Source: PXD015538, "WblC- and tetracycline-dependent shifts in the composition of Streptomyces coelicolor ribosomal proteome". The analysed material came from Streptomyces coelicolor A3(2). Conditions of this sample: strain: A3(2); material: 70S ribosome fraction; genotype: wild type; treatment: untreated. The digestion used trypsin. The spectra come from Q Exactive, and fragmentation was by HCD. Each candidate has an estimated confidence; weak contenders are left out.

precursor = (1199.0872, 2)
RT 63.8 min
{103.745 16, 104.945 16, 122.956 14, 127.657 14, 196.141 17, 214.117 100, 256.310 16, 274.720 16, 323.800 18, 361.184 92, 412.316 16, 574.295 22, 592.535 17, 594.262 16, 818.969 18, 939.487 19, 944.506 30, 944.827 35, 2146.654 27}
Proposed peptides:
  VNFVNVPFDQAQNKFDTAAGSK - 60%
  anything else - 40%
Fragment assignments: 214.117 [b2], 361.184 [b3], 574.295 [b5]